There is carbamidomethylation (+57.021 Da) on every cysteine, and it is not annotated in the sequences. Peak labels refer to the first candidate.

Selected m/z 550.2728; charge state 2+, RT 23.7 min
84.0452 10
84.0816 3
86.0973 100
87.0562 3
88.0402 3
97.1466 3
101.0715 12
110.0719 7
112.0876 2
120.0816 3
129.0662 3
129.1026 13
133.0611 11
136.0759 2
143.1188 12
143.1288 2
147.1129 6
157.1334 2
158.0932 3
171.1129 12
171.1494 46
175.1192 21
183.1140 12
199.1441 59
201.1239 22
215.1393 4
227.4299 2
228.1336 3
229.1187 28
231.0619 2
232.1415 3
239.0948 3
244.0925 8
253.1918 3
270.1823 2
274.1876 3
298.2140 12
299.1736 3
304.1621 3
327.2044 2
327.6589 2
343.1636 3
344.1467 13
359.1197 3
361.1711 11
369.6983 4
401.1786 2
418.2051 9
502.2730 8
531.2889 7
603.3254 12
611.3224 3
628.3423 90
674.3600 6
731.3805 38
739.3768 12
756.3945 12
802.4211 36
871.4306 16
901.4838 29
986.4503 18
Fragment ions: 175.1192: y1 +R | 304.1621: y2 +E | 418.2051: y3 +N | 531.2889: y4 +L | 628.3423: y5 +P | 756.3945: y6 +Q | 871.4306: y7 +D | 986.4503: y8 +D | 229.1187: b2 +LD | 344.1467: b3 +D | 158.0932: y1-NH3 | 401.1786: y3-NH3 | 739.3768: y6-NH3 | 369.6983: y6-H2O++ | 201.1239: a2 | 228.1336: int. LN | 231.0619: int. DD | 244.0925: int. DQ | 359.1197: int. DDQ | 84.0452: imm E-H2O | 86.0973: imm L/I | 87.0562: imm N | 88.0402: imm D | 101.0715: imm Q | 112.0876: imm R-NH3
Top candidate: LDDQPLNER
Assignment confidence: 99%
Mods: none | Formula: C45H74N14O18 | Calculated monoisotopic mass: 1098.5306 Da | Matched intensity: 51% | Bond coverage: 8 of 8 | Protein: Methyltransferase type 11 (Pden_4526, A1BAP6) | Measured neutral mass: 1098.531 Da | Stretches of unproven order: none
Another precursor seems to contribute: VVVAGATGNVGR, 2+, precursor 550.31. Ions: 199.1441: b2 | 232.1415: y2 | 298.2140: b3 | 502.2730: y5 | 603.3254: y6 | 674.3600: y7 | 731.3805: y8 | 802.4211: y9 | 901.4838: y10

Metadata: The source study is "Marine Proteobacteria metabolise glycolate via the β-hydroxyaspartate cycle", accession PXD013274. The sample originates from Paracoccus denitrificans PD1222. Proteins were proteolysed with trypsin. Recorded on Q Exactive.